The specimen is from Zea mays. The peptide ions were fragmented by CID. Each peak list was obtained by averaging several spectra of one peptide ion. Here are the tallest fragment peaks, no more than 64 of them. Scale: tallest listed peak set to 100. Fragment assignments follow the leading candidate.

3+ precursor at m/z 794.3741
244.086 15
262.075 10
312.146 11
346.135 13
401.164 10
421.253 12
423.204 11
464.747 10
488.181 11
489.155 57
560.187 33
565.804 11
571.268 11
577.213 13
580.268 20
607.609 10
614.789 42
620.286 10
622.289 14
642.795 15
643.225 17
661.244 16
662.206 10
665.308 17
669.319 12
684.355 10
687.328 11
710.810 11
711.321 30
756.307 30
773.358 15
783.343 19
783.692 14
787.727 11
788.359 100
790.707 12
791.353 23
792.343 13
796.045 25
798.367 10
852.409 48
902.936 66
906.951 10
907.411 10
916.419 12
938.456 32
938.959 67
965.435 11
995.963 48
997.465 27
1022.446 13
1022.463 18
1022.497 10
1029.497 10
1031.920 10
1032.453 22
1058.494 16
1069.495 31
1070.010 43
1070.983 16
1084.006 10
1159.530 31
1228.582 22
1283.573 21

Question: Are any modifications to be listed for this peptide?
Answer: Yes (oxidation on M20).

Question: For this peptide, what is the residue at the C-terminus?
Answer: Residue: arginine (R).

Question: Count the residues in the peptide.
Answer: 21 residues long.

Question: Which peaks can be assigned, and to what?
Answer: 423.204 = y3; 669.319 = y5; 798.367 = y6; 1283.573 = y11; 710.810 = y12^2+; 852.409 = y15^2+; 902.936 = y16^2+; 938.456 = y17^2+; 995.963 = y18^2+; 1069.495 = y19^2+; 244.086 = b2; 577.213 = b5; 791.353 = b7; 792.343 = b15^2+; 488.181 = b4-H2O; 489.155 = b4-NH3; 560.187 = b5-NH3; 661.244 = b6-NH3; 783.343 = b15-H2O^2+; 788.359 = p-H2O^3+; 421.253 = int. IGIH; 938.959 = y17^2+ isotope; 1070.010 = y19^2+ isotope

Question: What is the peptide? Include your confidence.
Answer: QDFDATIGIHPTSAEEFVTM(ox)R
Estimated confidence: 0.99

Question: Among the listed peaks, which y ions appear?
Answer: y3, y5, y6, y11, y12, y15, y16, y17, y18 and y19.

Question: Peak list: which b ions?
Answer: b2, b5, b7 and b15.

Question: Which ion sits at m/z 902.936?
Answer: m/z 902.936, ion y16^2+, the last 16 residues (TIGIHPTSAEEFVTMR), charge 2+.